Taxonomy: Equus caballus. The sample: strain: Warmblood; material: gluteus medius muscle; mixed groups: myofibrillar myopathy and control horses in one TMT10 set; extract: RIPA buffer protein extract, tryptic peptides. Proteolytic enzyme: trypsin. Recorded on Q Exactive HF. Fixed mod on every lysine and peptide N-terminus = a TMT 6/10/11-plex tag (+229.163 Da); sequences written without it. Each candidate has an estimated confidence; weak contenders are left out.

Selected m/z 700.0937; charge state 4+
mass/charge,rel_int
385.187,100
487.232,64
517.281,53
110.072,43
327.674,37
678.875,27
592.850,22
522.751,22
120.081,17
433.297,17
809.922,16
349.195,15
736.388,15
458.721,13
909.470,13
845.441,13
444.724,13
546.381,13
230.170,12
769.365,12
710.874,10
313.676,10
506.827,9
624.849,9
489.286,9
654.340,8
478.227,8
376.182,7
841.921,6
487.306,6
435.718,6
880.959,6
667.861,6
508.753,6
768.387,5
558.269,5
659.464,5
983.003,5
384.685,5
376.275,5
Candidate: TGEHDFGAAFDGDGDRNM[+15.9949]ILGK 99%
Molecular formula: C114[13C]8H187N31[15N]2O40S | Calculated monoisotopic mass: 2796.3543 Da | Precursor error: -3.1 ppm | Matched intensity: 83% | Bond coverage: 14 of 21 | Protein: Phosphoglucomutase-1 (PGM1, F6X8Q2) | Protein positions: 278-299 | Residues the ladder does not order: T1-E3, G12-D13, G14-M18
Annotation: 376.28 = y1; 433.30 = y2; 546.38 = y3; 659.46 = y4; 624.85 = y9(2+); 710.87 = y11(2+); 768.39 = y12(2+); 841.92 = y13(2+); 517.28 = b3; 654.34 = b4; 327.67 = b4(2+); 769.37 = b5; 385.19 = b5(2+); 458.72 = b6(2+); 487.23 = b7(2+); 522.75 = b8(2+); 558.27 = b9(2+); 592.85 = y9-CH4SO(2+); 678.88 = y11-CH4SO(2+); 736.39 = y12-CH4SO(2+); 809.92 = y13-CH4SO(2+); 376.18 = b5-H2O(2+); 478.23 = b7-H2O(2+); 489.29 = a3; 110.07 = imm H; 120.08 = imm F; 230.17 = intact tag